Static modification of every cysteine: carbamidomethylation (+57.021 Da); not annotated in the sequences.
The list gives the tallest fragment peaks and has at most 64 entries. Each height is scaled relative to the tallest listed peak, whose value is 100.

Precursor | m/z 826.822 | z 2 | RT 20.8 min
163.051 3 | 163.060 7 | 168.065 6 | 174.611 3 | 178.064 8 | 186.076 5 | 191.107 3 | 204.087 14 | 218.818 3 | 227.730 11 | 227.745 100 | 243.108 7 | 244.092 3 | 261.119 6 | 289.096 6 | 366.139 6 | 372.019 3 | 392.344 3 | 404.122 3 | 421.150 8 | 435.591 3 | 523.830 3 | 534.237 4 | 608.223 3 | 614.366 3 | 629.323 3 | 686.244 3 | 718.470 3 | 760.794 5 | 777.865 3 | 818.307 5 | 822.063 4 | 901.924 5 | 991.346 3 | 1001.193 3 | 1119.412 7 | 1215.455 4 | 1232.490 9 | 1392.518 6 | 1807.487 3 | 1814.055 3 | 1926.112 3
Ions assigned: y2 +QN (261.12), y3 +C (421.15), y4 +L (534.24), b2 +CQ (289.10), b7 (991.35), b8 +Q (1119.41), b9 +L (1232.49), b10 +C (1392.52), b11++ +Q (760.79), y2-H2O (243.11), y2-NH3 (244.09), y3-NH3 (404.12), b9-NH3 (1215.46), precursor-NH3++ (818.31)
Proposed peptide: CQQCHNYQLCQN
Assignment confidence: almost certain
Matched intensity: 26%
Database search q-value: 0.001
Measured neutral mass: 1651.629 Da
Peptide ends: one end was not made by the enzyme
Order taken from the database: C1-Q2, Q3-Y7

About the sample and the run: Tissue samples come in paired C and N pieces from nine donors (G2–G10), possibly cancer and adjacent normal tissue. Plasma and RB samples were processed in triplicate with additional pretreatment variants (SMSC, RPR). The digestion used trypsin. Which fragmentation method? HCD.